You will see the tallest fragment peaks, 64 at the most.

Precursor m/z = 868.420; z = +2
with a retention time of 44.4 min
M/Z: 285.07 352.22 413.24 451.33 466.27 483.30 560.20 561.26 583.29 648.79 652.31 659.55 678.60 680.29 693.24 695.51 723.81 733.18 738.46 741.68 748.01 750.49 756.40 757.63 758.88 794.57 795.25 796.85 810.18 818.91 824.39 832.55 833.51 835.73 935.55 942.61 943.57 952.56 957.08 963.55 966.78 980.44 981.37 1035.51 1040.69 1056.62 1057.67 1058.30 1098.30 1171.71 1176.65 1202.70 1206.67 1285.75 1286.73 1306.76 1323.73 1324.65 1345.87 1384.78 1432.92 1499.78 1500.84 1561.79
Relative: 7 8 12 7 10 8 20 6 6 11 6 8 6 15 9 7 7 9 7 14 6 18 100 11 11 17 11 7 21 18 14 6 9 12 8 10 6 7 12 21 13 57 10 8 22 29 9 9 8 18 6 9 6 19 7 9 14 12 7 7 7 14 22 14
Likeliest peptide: VHDVNDNWPVFTHR, firm, 99%
Elemental formula: C78H110N24O22
Share of listed intensity explained: 64%
Protein match: Cadherin-5 (CDH5, P33151)
Position in protein: 141-154
Protein's organism: Homo sapiens
Neutral mass: 1734.825 Da
Identified fragments:
352.22 → b3
413.24 → y3
451.33 → b4
560.20 → y4
561.26 → y4 M+1
652.31 → a6
659.55 → y5
680.29 → b6
693.24 → y11 2+
738.46 → y6-H2O
750.49 → y12 2+
756.40 → y6
794.57 → b7
810.18 → y13-H2O 2+
818.91 → y13 2+
942.61 → y7
943.57 → y7 M+1
952.56 → a8
963.55 → b8-NH3
980.44 → b8
981.37 → b8 M+1
1056.62 → y8
1057.67 → y8 M+1
1171.71 → y9
1176.65 → b10
1285.75 → y10
1286.73 → y10 M+1
1306.76 → b11-NH3
1323.73 → b11
1324.65 → b11 M+1
1384.78 → y11
1499.78 → y12
1561.79 → b13

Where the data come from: Material from Homo sapiens was analysed. Sample conditions: material: blood plasma, immunodepleted of 14 abundant proteins. The proteins underwent trypsin digestion. Spectra from LTQ Orbitrap Elite, fragmentation method CID. Fragment tolerance: 0.5 m/z.